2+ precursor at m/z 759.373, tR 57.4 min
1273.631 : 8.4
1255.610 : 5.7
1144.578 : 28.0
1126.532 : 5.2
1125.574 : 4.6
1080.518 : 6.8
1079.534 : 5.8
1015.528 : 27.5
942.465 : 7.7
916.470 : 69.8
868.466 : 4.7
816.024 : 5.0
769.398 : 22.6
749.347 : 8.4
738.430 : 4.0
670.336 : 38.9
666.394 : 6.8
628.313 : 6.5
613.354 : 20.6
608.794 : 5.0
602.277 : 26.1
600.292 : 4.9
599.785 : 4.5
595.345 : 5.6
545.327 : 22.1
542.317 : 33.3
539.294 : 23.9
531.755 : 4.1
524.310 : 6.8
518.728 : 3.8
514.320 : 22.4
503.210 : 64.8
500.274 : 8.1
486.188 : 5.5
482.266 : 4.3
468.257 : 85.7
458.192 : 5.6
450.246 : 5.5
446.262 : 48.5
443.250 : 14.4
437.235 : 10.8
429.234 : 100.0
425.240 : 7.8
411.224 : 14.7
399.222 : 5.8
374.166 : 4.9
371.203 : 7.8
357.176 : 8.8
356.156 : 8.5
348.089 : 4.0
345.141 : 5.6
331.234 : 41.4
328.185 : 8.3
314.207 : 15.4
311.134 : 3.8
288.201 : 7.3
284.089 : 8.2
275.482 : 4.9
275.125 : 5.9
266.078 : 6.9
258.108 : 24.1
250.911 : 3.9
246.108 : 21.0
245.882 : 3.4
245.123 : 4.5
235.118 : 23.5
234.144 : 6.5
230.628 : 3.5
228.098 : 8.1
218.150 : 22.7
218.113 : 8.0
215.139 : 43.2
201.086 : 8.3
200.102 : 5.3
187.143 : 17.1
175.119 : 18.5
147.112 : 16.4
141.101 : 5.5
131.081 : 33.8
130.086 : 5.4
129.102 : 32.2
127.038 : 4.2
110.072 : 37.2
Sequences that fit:
* [Carbamidomethyl]-TSQEVFVMAPHSK (leaning)
Precursor neutral mass: 1516.731 Da
Marked peaks: 468.257: y4; 916.470: y8; 503.210: b4; 670.336: y6; 110.072: immonium H; 131.081: a1; 129.102: y1-H2O; 1144.578: y10; 1015.528: y9; 602.277: b5; 258.108: int QE; 539.294: y5; 235.118: int PH; 769.398: y7; 246.108: b2; 147.112: y1; 357.176: int QEV; 356.156: b3-H2O; 749.347: b6; 228.098: b2-H2O; 218.113: a2; 371.203: y3; 234.144: y2; 628.313: y11-NH3 2+; 1255.610: y11-NH3; 345.141: int SQE; 450.246: y4-H2O; 486.188: b4-NH3; 130.086: y1-NH3; 374.166: b3

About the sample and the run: The sample material stems from Nematostella vectensis. Protein cleavage by trypsin. The peptide ions were fragmented by HCD; the mass spectrometer was Q Exactive.